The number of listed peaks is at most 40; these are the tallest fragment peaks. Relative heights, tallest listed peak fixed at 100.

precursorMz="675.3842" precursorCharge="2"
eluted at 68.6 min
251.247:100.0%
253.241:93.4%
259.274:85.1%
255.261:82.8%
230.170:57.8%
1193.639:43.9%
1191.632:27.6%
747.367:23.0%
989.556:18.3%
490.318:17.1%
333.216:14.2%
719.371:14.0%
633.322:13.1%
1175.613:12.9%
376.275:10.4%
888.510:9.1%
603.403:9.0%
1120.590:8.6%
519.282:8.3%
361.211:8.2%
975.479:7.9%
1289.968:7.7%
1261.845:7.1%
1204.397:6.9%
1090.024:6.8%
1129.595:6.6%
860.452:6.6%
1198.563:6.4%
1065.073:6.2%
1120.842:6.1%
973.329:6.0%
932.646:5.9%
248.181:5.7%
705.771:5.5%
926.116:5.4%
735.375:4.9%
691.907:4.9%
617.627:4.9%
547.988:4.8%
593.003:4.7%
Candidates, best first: {"(tmt)-MTGNNINK(tmt)": "99%"}
Mods: a TMT 6/10/11-plex tag on the N-terminus and a TMT 6/10/11-plex tag on K8
Formula: C51[13C]8H102N14[15N]2O17S
Monoisotopic mass: 1348.7539 Da
Share of listed intensity explained: 27%
Cleavages seen: 7 of 7
Protein: Dynein heavy chain, axonemal (MGAL_10B063050, A0A8B6DPS1)
Residues: 85-92
Taxon: Mytilus galloprovincialis
Observed mass: 1348.754 Da
Residues the ladder does not order: none
Marked peaks:
* 230.170 = whole tag
* 747.367 = b5+
* 989.556 = y7+
* 490.318 = y2+
* 333.216 = a1+
* 719.371 = a5+
* 633.322 = b4+
* 376.275 = y1+
* 888.510 = y6+
* 603.403 = y3+
* 519.282 = b3+
* 361.211 = b1+
* 860.452 = b6+

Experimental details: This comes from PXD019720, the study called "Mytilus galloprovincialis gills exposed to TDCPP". Species: Mytilus galloprovincialis. Gill proteins extracted in urea/thiourea/CHAPS, pooled (4 gills), acetone-precipitated, reduced, alkylated, trypsin-digested, TMT6plex-labelled, high-pH reversed-phase fractionated (8 fractions); nanoLC-MS/MS on an LTQ Orbitrap Elite. Sample conditions: run type: fraction series; material: gills; mixed conditions: control, solvent control (acetone) and TDCPP 10 µg/L at 7 and 28 days; extract: high pH reversed-phase peptide fraction; fraction: fraction 6. Proteolysis was carried out with trypsin. Instrument: LTQ Orbitrap Elite.